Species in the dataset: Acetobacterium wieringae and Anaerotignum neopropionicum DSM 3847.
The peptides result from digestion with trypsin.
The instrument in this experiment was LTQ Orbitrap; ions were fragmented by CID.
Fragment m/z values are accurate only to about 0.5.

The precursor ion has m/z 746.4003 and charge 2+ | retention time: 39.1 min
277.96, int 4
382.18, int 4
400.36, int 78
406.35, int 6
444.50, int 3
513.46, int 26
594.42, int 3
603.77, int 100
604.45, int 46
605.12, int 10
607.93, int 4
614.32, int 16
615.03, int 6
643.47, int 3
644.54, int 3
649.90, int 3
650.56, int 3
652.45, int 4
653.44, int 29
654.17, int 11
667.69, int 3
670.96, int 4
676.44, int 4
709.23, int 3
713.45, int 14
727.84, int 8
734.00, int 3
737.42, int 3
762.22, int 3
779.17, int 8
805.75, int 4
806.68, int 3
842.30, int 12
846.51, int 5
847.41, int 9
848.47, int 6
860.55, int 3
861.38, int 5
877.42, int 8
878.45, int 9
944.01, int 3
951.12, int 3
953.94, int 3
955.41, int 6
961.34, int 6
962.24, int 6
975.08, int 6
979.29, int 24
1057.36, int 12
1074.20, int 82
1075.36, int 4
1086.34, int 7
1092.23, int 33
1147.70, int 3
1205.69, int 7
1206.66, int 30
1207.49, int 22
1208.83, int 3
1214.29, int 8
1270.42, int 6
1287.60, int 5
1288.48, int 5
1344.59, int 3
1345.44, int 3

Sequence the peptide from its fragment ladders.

The precursor has m/z 746.4003 and charge 2+, which gives a neutral mass of 1490.786 Da.

y ions read from the C-terminal end; the starting point is water plus a proton (19.018):
y? 400.36: +381.34 = residues left unassigned
y? 513.46: +113.10 = L/I
y? 614.32: +100.86 = T
y? 713.45: +99.13 = V
y? 842.30: +128.85 = E
y? 955.41: +113.11 = L/I
y? 1086.34: +130.93 = M
From the final y ion to the whole peptide (MH+): 405.45 = residues left unassigned

Start at 1.007 (a proton) and follow the b series from the N-terminus:
b2 277.96: +276.95 = possibly N + Y (order not shown)
b? 779.17: +501.21 = residues left unassigned
b? 878.45: +99.28 = V
b? 979.29: +100.84 = T
b? 1092.23: +112.94 = L/I
b? 1345.44: +253.21 = possibly P + R (order not shown)
From the last b ion to the whole peptide (MH+ - H2O): 128.34 = K/Q

Between the cleavages of b 277.96 and y 1086.34, by the precursor mass: 128.50 = K/Q

Putting the steps together: [276.95 Da](K/Q)MLEVTL[253.21 Da](K/Q). This is not a full sequence. L is written for L/I.

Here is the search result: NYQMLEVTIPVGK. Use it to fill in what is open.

276.95 Da is NY, whose residues add up to 277.106.
253.21 Da is PVG, whose residues add up to 253.143.
Whole peptide: calculated 1490.780 Da, measured 1490.786.

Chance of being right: 0.99
Peak identities: 277.96 -> b2, 382.18 -> y4-H2O, 400.36 -> y4, 513.46 -> y5, 607.93 -> y11++, 614.32 -> y6, 713.45 -> y7, 737.42 -> precursor-H2O++, 762.22 -> b6-NH3, 779.17 -> b6, 842.30 -> y8, 861.38 -> b7-NH3, 878.45 -> b7, 955.41 -> y9, 961.34 -> b8-H2O, 962.24 -> b8-NH3, 979.29 -> b8, 1086.34 -> y10, 1092.23 -> b9, 1270.42 -> b11-H2O, 1345.44 -> b12